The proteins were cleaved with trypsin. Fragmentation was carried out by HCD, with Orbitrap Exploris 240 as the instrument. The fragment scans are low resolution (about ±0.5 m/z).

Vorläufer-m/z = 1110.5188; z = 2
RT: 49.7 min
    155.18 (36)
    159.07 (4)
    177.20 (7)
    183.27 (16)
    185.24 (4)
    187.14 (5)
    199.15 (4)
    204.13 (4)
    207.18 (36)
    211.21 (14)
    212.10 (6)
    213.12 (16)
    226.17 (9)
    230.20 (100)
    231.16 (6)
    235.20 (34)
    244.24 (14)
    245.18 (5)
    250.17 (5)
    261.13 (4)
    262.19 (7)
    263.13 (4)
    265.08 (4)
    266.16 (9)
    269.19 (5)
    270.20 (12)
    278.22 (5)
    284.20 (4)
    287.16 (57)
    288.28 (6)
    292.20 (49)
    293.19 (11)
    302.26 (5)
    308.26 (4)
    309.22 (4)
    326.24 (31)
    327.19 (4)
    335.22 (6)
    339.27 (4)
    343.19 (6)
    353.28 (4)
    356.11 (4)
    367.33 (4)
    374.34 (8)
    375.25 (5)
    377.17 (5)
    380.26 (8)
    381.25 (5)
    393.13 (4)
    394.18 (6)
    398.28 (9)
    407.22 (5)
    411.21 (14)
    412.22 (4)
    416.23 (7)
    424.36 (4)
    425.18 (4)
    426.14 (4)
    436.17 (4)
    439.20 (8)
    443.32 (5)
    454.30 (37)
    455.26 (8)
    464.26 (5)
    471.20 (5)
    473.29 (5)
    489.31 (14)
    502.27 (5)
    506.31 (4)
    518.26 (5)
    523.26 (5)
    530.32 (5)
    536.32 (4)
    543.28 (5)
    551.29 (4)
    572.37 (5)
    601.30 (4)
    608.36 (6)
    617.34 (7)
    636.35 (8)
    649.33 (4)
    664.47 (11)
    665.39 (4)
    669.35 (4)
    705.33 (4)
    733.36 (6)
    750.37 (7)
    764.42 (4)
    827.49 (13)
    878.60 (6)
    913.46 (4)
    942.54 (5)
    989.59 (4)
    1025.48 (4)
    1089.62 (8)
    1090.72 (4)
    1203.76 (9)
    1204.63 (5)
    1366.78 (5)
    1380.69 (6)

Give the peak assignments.
230.20 y2 +PN
287.16 y3 +G
416.23 y4 +E
235.20 b2 +SF
292.20 b3 +G
439.20 b4 +F
536.32 b5 +P
649.33 b6 +L
764.42 b7 +D
989.59 b9 +KP
1380.69 b12 +LYD
213.12 y2-17
269.19 y3-18
270.20 y3-17
398.28 y4-18
518.26 b5-18
207.18 a2
411.21 a4

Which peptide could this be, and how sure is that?
  SFGFPLDKPLYDFNYEGPN, confident, 99%

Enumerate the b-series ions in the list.
b2, b3, b4, b5, b6, b7, b9 and b12.

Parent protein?
Hexamerin 70a (Hex70a, A0A8U0WQF3), residues 646 to 664.

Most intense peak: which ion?
Peak m/z 230.20 -> y2: the last 2 residues (PN), charge 1+.